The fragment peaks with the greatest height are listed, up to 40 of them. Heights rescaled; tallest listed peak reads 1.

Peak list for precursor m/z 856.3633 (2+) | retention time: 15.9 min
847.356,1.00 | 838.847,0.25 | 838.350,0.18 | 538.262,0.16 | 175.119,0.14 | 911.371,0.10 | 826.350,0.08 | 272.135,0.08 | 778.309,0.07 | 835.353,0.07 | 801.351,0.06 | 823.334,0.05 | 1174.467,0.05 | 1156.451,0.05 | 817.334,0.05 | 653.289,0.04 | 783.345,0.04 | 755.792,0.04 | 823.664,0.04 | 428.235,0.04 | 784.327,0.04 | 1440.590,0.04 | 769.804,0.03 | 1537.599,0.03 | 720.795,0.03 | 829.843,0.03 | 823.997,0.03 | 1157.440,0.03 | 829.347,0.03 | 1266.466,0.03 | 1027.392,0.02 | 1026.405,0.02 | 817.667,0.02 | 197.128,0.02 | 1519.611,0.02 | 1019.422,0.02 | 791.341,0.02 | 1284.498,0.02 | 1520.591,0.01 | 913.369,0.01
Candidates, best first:
- RDREEDEEDAYER (confident, 99%)
Mods: none | Chemical formula: C67H102N22O31 | Monoisotopic mass: 1710.7081 Da | Explained intensity: 69% | Bonds covered: 8 of 12 | Taxon: Homo sapiens | Observed mass: 1710.712 Da
Peak identities:
parent-H2O++	847.356
y4	538.262
y1	175.119
y7	911.371
b2	272.135
y12++	778.309
b6	801.351
b9	1174.467
b9-H2O	1156.451
y5	653.289
b6-H2O	783.345
b3	428.235
b6-NH3	784.327
y11	1440.590
y12-NH3++	769.804
b12	1537.599
y11++	720.795
b9-NH3	1157.440
y10-H2O	1266.466
y8	1026.405
b12-H2O	1519.611
y10	1284.498
b12-NH3	1520.591
b7-NH3	913.369

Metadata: Origin (species): Homo sapiens. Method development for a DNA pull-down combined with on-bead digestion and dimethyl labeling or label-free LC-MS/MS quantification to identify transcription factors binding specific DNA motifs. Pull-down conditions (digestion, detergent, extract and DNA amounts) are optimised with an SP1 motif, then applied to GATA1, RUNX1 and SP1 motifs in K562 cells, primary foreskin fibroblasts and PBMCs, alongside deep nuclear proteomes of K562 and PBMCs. Sample details: material: peripheral blood mononuclear cell nuclear extract; treatment: none (nuclear proteome); extract: nuclear extract, FASP digest; method: label-free, SAX fractionation; fraction: SAX pH 3. Digestion enzyme: trypsin. Tandem mass spectra were obtained by HCD.